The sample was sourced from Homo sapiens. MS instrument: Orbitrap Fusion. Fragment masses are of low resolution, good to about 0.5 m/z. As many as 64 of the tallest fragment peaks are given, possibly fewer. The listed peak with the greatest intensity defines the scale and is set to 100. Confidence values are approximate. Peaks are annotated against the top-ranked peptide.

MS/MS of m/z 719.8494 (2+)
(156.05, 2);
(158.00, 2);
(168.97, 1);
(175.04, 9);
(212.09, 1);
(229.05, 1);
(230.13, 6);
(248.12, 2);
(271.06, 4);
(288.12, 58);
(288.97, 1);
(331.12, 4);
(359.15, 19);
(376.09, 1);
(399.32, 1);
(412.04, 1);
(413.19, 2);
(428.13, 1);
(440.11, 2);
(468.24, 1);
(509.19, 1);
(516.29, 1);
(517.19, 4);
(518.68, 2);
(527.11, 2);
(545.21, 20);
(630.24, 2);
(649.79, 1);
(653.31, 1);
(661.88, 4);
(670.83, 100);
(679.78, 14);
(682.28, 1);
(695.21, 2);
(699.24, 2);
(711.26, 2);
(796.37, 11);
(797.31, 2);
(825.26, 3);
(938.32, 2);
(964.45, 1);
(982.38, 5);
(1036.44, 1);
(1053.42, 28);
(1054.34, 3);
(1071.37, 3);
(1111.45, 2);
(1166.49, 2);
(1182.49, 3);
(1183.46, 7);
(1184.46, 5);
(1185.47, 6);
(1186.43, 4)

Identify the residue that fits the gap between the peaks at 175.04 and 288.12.
Gap of 113.08 observed, consistent with residue mass 113.08 for leucine or isoleucine (L/I).

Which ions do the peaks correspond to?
{"175.04": "y1 +R", "288.12": "y2 +L", "630.24": "y5 +NLD", "359.15": "b1 +[TMT6plex]-E", "545.21": "b2 +W", "1036.44": "b6", "271.06": "y2-NH3", "699.24": "y6-H3PO4", "796.37": "y7-H3PO4", "982.38": "y8-H3PO4", "527.11": "b2-H2O", "711.26": "b4-H3PO4", "825.26": "b5-H3PO4", "1053.42": "b7-H3PO4", "1166.49": "b8-H3PO4", "331.12": "a1", "517.19": "a2", "670.83": "precursor-H3PO4++", "1054.34": "b7-H3PO4 isotope"}

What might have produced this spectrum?
[TMT6plex]-EWPS[Phospho]NLDLR
Conf.: confident

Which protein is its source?
Carbamoyl-phosphate synthase [ammonia], mitochondrial (CPS1, P31327), residues 832 to 840.

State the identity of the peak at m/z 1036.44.
The ion b6 gives the peak at m/z 1036.44; it corresponds to the first 6 residues (EWPSNL), charge 1+.

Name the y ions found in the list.
y1, y2 and y5.

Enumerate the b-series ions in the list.
b1, b2 and b6.